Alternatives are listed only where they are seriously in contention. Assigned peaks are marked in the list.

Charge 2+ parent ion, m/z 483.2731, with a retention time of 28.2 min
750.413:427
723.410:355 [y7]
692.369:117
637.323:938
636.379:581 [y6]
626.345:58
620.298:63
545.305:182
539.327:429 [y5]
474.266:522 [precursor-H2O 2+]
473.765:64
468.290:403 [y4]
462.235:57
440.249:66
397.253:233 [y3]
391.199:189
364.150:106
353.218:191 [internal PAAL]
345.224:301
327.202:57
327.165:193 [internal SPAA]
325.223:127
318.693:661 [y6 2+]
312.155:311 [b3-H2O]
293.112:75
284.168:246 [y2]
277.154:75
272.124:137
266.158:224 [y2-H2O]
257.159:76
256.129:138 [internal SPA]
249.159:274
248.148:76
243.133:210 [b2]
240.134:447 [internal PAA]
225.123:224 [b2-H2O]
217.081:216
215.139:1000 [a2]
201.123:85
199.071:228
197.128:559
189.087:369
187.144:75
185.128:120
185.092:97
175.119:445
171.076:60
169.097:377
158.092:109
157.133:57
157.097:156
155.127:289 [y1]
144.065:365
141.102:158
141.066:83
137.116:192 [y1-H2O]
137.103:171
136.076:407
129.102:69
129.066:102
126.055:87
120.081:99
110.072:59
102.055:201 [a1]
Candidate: ELSPAALEK[Label:13C(6)15N(2)] [confident, 99%]
Formula: C36[13C]6H72N8[15N]2O15; Mass error: -0.4 ppm; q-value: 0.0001; Protein match: Surfeit locus protein 6 (SURF6, O75683); Residues: 136-144; Species: Homo sapiens; Neutral mass: 964.532 Da; Stretches of unproven order: E1-L2

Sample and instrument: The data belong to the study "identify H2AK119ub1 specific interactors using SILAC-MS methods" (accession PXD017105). The material is from Homo sapiens. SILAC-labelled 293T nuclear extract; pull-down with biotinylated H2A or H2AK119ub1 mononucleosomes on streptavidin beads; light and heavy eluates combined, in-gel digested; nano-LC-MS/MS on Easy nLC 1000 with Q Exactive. The sample: strain: HEK293T; material: nuclear extract pull-down; extract: mononucleosome pull-down, in-gel digest; bait: H2AK119ub1 mononucleosome and unmodified H2A mononucleosome mixed. Proteolysis: trypsin. MS/MS on Q Exactive, fragmentation by HCD.